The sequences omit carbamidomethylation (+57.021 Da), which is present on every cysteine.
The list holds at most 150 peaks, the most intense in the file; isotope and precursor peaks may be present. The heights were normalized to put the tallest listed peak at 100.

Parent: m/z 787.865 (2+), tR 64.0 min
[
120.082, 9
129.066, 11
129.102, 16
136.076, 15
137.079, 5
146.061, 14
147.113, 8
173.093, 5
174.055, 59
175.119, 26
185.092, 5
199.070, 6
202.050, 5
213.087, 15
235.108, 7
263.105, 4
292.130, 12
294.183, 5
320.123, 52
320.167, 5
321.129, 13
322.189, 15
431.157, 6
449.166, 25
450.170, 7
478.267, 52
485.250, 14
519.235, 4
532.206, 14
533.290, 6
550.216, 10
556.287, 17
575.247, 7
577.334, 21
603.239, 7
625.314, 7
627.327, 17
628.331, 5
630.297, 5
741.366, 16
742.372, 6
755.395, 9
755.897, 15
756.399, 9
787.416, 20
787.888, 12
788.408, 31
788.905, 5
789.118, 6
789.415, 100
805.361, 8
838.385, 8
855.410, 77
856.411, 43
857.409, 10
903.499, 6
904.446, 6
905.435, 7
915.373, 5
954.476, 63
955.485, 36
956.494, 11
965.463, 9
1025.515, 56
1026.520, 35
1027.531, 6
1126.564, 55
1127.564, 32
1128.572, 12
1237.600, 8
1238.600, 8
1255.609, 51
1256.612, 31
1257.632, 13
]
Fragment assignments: 175.119 -> y1 | 322.189 -> y2 | 485.250 -> y3 | 556.287 -> y4 | 627.327 -> y5 | 741.366 -> y6 | 855.410 -> y7 | 954.476 -> y8 | 1025.515 -> y9 | 1126.564 -> y10 | 1255.609 -> y11 | 320.123 -> b2 | 449.166 -> b3 | 550.216 -> b4 | 838.385 -> y7-NH3 | 1237.600 -> y11-H2O | 431.157 -> b3-H2O | 532.206 -> b4-H2O | 603.239 -> b5-H2O | 292.130 -> a2 | 173.093 -> int. TA | 235.108 -> int. AY | 120.082 -> imm. F | 136.076 -> imm. Y | 321.129 -> b2 M+1 | 450.170 -> b3 M+1 | 628.331 -> y5 M+1 | 742.372 -> y6 M+1 | 856.411 -> y7 M+1 | 857.409 -> y7 M+2 | 955.485 -> y8 M+1 | 956.494 -> y8 M+2 | 1026.520 -> y9 M+1 | 1027.531 -> y9 M+2 | 1127.564 -> y10 M+1 | 1128.572 -> y10 M+2 | 1238.600 -> y11-H2O M+1 | 1256.612 -> y11 M+1
Interpretation: TW[Dioxidation]ETAVNNAAYFR
Estimated confidence: 90%
Also possible: none found
Formula: C70H99N19O23 | Monoisotopic mass: 1573.7161 Da | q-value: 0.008 | Stretches of unproven order: T1-W2

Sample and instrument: enzyme=trypsin. Instrument used: Q Exactive HF.